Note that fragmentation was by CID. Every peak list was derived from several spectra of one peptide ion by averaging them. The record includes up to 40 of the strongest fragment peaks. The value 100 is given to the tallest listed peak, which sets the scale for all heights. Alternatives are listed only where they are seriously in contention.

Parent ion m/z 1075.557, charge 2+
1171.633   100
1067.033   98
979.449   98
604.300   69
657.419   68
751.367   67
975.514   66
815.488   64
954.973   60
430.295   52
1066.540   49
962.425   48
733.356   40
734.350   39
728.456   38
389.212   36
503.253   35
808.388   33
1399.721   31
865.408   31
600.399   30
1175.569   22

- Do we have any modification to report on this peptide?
  Yes, this peptide has carbamidomethylation on C12.

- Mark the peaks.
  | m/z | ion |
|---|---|
| 430.295 | y4 |
| 600.399 | y6 +GL |
| 657.419 | y7 +G |
| 728.456 | y8 +A |
| 815.488 | y9 +S |
| 975.514 | y10 +C[Carbamidomethyl] |
| 1171.633 | y12 +PV |
| 1399.721 | y15 +GGN |
| 954.973 | y19^2 |
| 389.212 | b3 +IQF |
| 503.253 | b4 +N |
| 604.300 | b5 +T |
| 751.367 | b6 +F |
| 808.388 | b7 +G |
| 865.408 | b8 +G |
| 979.449 | b9 +N |
| 1175.569 | b11 +PV |
| 733.356 | b6-H2O |
| 962.425 | b9-NH3 |
| 1066.540 | prec-H2O^2 |
| 1067.033 | prec-NH3^2 |

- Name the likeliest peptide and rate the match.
  IQFNTFGGNPVC[Carbamidomethyl]SAGGLAVLK - firm

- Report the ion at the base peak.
  You are looking at y12 at m/z 1171.633, which corresponds to the last 12 residues (PVCSAGGLAVLK), charge 1+.

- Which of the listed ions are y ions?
  y4, y6, y7, y8, y9, y10, y12, y15 and y19.

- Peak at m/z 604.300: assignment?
  m/z 604.300 represents b5, namely the first 5 residues (IQFNT), charge 1+.